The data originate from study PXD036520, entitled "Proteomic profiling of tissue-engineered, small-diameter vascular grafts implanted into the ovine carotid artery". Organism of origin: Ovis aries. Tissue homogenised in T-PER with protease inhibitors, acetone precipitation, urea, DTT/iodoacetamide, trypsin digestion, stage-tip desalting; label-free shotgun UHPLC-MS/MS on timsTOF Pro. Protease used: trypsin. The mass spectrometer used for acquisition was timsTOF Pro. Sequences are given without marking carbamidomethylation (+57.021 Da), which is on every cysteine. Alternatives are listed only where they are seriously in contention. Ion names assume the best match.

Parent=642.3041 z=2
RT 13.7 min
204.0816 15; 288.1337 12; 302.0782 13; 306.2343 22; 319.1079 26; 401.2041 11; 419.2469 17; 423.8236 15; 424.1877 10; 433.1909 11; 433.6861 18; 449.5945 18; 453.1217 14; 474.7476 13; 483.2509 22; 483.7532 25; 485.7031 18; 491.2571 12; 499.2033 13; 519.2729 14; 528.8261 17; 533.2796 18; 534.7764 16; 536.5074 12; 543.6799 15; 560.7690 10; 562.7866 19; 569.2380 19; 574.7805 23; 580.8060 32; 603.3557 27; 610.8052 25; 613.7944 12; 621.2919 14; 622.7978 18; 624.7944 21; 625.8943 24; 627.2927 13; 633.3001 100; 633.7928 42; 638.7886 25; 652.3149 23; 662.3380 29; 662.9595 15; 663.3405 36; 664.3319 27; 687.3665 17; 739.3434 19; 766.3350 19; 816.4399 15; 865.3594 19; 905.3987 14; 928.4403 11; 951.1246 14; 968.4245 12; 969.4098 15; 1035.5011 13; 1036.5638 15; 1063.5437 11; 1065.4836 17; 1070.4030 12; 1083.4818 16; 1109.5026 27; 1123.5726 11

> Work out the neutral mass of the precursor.
In daltons, 1282.594, from (m/z − 1.00728) × 2.

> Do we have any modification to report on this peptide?
No modification to report.

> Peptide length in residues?
10 amino acid residues.

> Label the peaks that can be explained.
419.25 y3+ +MLR, 533.28 y4+ +N, 662.34 y5+ +E, 483.25 y7++ +FR, 1123.57 y9+ +AS, 319.11 b3+ +CAS, 865.36 b7+, 433.19 b7++, 1109.50 b9+ +ML, 401.20 y6-NH3++, 474.75 y7-NH3++, 1035.50 y8-NH3+, 424.19 b7-H2O++, 204.08 a2+, 633.30 prec-H2O++, 633.79 prec-NH3++, 483.75 y7++ 13C

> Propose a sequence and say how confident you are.
CASFRENMLR
Probability correct: 99%

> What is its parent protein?
Signal recognition particle receptor subunit beta (JEQ12_001804, A0A836AQP3), residues 716 to 725; number of other genes with the same peptide: 1.

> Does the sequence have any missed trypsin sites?
1 in total, after R5.

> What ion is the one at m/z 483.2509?
That's y7++ at m/z 483.2509, in other words the last 7 residues (FRENMLR), charge 2+.